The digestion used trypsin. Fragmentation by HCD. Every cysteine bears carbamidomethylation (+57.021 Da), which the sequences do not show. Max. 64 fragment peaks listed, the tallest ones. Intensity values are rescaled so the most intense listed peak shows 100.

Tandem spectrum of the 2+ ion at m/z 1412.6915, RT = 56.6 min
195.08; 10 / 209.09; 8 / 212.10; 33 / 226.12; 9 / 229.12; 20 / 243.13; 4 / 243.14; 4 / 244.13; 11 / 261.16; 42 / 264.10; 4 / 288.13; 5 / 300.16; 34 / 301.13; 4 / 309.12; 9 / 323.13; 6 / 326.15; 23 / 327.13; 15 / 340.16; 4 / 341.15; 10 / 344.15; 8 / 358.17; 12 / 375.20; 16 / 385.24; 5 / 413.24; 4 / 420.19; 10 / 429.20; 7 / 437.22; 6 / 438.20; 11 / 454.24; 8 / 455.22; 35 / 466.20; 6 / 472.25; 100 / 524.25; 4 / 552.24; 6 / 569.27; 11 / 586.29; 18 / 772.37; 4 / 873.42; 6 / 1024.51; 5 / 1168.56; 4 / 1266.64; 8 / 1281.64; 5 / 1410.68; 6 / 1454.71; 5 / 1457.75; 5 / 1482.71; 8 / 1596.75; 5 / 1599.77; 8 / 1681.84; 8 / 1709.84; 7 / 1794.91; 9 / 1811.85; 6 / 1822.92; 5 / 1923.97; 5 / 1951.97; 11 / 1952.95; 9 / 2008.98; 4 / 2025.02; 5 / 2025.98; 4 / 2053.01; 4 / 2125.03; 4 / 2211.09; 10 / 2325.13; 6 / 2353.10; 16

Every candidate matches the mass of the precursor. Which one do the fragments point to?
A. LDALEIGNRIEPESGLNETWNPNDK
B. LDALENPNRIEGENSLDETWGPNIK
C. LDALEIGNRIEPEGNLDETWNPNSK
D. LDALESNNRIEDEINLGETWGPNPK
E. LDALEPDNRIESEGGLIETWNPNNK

E, that is, LDALEPDNRIESEGGLIETWNPNNK. Count the b and y ions that match: 3 for A, 3 for B, 3 for C, 6 for D and 17 for E.

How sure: confident, 99%
Ion assignments: 212.10 [internal-NP], 229.12 [b2], 243.13 [internal-LE], 244.13 [y2-17], 261.16 [y2], 288.13 [internal-TW], 300.16 [b3], 301.13 [internal-WN], 326.15 [internal-NPN], 327.13 [internal-PDN], 358.17 [y3-17], 375.20 [y3], 385.24 [a4], 413.24 [b4], 429.20 [internal-DALE], 454.24 [y4-18], 455.22 [y4-17], 472.25 [y4], 569.27 [y5-17], 586.29 [y5], 772.37 [y6], 873.42 [y7], 1024.51 [b9], 1168.56 [b21-17^2], 1266.64 [b11], 1454.71 [a13], 1482.71 [b13], 1596.75 [b15], 1681.84 [a16], 1709.84 [b16], 1794.91 [a17], 1822.92 [b17], 1923.97 [a18], 1951.97 [b18], 2025.02 [a19], 2053.01 [b19]